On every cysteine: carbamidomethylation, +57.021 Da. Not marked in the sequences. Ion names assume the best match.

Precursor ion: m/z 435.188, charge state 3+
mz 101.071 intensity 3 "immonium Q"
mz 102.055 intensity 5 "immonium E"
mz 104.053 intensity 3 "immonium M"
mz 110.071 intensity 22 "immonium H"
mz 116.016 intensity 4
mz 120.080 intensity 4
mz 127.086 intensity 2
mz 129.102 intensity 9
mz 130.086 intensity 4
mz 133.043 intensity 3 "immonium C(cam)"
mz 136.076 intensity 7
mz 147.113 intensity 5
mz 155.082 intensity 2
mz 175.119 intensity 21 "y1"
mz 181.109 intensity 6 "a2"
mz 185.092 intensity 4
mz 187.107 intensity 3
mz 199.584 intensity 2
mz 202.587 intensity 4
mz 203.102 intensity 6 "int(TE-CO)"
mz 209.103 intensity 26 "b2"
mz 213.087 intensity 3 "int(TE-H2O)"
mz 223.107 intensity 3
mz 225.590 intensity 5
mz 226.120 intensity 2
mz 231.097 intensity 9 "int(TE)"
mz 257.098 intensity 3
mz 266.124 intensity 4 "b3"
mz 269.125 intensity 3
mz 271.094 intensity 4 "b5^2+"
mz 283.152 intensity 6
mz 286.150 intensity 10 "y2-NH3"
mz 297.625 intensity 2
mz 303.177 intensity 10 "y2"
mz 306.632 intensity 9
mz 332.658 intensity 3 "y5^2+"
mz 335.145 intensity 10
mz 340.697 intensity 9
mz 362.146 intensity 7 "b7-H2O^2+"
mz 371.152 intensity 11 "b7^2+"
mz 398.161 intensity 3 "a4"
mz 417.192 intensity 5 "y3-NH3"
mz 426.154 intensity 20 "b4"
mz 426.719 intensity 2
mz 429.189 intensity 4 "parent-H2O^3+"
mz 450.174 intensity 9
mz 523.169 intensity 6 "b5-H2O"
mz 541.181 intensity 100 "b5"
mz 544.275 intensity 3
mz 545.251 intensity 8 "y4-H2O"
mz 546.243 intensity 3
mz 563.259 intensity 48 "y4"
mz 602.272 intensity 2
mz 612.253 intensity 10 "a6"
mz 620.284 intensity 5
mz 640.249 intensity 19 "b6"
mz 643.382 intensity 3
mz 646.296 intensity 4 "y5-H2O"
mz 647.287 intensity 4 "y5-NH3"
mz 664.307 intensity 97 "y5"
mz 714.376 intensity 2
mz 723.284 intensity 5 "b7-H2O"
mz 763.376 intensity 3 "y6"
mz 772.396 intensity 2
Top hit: HAGCDVTEMQR - 0.99
Calculated monoisotopic mass: 1302.5445 Da
Matched intensity: 79%
Cleavages seen: 8 of 10
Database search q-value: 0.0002
Order not fixed by the main ion series: H1-A2, E8-M9

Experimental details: The sample: run type: standard; material: synthetic tryptic peptide pool. Peptides were fragmented with HCD and the spectra were recorded on Orbitrap Fusion ETD. Sample: chemically synthesised peptides.